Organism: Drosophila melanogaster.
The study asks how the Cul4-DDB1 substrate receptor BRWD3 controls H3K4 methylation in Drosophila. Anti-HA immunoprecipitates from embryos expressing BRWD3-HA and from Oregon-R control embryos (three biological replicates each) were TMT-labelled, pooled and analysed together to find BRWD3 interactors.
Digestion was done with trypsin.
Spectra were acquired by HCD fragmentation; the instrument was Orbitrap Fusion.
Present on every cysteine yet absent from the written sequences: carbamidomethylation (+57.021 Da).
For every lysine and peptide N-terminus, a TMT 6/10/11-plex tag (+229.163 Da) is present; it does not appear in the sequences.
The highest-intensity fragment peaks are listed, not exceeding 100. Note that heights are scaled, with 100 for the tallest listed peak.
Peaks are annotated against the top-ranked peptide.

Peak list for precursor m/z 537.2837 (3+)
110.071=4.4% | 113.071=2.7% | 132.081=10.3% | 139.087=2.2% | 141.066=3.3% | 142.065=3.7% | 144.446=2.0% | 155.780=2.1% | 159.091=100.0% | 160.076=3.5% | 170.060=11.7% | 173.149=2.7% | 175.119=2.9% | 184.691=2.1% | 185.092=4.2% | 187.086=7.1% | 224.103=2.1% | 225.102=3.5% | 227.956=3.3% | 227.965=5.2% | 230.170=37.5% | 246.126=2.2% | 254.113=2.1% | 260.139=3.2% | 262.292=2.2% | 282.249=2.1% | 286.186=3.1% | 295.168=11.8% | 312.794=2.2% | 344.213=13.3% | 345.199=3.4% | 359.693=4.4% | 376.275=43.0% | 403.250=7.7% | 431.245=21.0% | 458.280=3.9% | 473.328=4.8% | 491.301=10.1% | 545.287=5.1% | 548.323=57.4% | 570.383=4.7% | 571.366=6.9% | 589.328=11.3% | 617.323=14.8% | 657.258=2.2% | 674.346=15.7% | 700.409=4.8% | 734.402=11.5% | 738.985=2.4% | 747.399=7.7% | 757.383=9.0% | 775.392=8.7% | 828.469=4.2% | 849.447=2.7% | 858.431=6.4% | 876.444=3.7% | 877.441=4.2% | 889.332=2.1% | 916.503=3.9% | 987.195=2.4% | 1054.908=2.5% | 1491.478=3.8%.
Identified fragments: 159.091 [W immonium], 548.323 [y3], 376.275 [y1], 230.170 [tag ion], 431.245 [b2], 674.346 [b4], 617.323 [b3], 344.213 [b1], 734.402 [y4], 589.328 [a3], 491.301 [y2], 757.383 [b5-H2O], 775.392 [b5], 747.399 [a5], 403.250 [a2], 858.431 [b6-H2O], 876.444 [b6]
Peptide call: NSWGTTWGDK - very strong, 99%
Precursor error: -0.6 ppm
Explained intensity: 68%
Cleavages seen: 9 of 9
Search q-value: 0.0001
Residues the ladder does not order: none